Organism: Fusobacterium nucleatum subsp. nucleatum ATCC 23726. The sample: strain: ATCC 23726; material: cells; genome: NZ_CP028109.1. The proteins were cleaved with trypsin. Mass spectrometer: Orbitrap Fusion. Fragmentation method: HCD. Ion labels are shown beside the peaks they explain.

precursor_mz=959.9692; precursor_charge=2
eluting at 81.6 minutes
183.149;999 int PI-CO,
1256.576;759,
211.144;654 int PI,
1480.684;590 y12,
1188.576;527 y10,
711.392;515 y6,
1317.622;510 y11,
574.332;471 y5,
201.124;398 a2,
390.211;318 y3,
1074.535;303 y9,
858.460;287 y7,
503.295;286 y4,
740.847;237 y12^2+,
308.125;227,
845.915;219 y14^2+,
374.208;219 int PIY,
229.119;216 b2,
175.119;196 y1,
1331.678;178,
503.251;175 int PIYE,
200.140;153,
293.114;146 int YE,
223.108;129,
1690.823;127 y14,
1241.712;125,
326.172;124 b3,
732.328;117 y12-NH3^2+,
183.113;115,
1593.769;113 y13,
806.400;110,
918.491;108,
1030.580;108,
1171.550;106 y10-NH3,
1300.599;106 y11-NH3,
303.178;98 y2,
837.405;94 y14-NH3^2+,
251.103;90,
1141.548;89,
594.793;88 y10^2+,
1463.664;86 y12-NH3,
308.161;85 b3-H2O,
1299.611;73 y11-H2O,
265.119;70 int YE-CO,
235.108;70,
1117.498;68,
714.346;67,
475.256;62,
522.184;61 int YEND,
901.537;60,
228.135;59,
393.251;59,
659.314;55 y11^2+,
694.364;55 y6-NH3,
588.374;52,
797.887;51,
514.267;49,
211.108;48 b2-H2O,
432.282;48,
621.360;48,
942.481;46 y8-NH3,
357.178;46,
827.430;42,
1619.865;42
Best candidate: EVPIYENDTFHALSQR
Posterior probability: 0.99
Elemental formula: C85H127N23O28 | Theoretical neutral mass: 1917.9221 Da | Matched intensity: 75% | Observed mass: 1917.924 Da